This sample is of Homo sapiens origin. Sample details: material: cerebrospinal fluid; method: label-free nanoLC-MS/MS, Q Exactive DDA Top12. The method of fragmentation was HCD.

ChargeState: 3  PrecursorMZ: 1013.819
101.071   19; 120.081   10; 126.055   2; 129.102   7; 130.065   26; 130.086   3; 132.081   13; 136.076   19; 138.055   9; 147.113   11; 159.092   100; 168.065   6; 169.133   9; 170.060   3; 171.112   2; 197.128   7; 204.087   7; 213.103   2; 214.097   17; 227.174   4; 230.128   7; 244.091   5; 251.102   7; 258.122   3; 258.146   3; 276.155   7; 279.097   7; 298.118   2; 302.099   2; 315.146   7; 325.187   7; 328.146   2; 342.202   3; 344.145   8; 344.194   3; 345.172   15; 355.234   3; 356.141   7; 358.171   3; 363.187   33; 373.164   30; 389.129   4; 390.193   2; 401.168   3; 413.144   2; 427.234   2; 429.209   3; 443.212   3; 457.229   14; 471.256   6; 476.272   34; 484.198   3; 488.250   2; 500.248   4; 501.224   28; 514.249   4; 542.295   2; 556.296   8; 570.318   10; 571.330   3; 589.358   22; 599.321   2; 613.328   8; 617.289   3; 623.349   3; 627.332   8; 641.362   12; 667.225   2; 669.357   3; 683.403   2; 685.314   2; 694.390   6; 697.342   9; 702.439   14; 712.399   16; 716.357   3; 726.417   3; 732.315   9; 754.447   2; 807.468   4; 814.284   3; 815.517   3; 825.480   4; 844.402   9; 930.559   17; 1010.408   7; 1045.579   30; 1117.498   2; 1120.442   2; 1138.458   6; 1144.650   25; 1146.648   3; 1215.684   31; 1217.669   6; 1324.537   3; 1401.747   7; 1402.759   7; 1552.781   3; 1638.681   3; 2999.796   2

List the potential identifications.
WWQPVFSGEDYDQWAVDDIIILSEK (confidence 99%)

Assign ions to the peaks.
[(159.092, "imm. W"), (476.272, "y4"), (363.187, "y3"), (1215.684, "y11"), (1045.579, "y9"), (373.164, "b2"), (501.224, "b3"), (1144.650, "y10"), (589.358, "y5"), (136.076, "imm. Y"), (101.071, "imm. Q"), (930.559, "y8"), (345.172, "a2"), (702.439, "y6"), (457.229, "int. DDII"), (147.113, "y1"), (120.081, "imm. F"), (169.133, "int. PV-CO"), (844.402, "b6"), (697.342, "b5"), (344.145, "int. DDI"), (279.097, "int. DY"), (325.187, "int. QPV"), (251.102, "int. DY-CO"), (315.146, "int. WQ"), (1402.759, "y12 M+1"), (276.155, "y2"), (129.102, "y1-H2O"), (1401.747, "y12"), (197.128, "int. PV"), (230.128, "y4-NH3++"), (244.091, "int. DQ"), (389.129, "int. SGED"), (227.174, "int. II"), (342.202, "int. DII"), (258.146, "y2-H2O"), (401.168, "int. AVDD"), (443.212, "int. VDDI"), (258.122, "int. WA"), (484.198, "b3-NH3"), (344.194, "int. PVF"), (815.517, "y7"), (130.086, "y1-NH3"), (617.289, "int. PVFSGE"), (1638.681, "b13"), (488.250, "int. PVFSG"), (171.112, "int. AV"), (1117.498, "b9"), (302.099, "int. GED")]

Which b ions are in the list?
b2, b3, b5, b6, b9 and b13.